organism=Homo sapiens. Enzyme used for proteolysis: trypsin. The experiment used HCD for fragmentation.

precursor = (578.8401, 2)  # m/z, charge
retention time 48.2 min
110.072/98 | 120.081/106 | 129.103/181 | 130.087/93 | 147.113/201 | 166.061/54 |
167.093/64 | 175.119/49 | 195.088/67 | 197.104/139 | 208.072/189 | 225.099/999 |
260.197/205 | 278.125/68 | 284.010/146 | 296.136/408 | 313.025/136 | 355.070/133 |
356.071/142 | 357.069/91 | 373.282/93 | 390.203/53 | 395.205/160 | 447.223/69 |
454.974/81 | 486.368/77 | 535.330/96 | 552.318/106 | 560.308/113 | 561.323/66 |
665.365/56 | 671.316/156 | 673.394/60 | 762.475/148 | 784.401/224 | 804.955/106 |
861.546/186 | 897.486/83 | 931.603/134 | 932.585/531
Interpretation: SHAVFQ[+0.9840]IILK 0.99
PTMs: deamidation on Q6 | Formula: C55H89N13O14 | Calculated monoisotopic mass: 1155.6652 Da | Neutral mass: 1155.666 Da | Order not fixed by the main ion series: F5-Q6
Annotation: 110.07: Imm-H, 120.08: Imm-F, 129.10: y(1)-H2O, 130.09: y(1)-NH3, 147.11: y(1), 197.10: a(2), 225.10: b(2), 260.20: y(2), 278.13: b(3)-H2O, 296.14: b(3), 373.28: y(3), 390.20: int FQ[+0.9840]I, 395.21: b(4), 447.22: int AVFQ[+0.9840], 486.37: y(4), 535.33: y(9)++, 671.32: b(6), 762.48: y(6), 784.40: b(7), 861.55: y(7), 897.49: b(8), 932.59: y(8)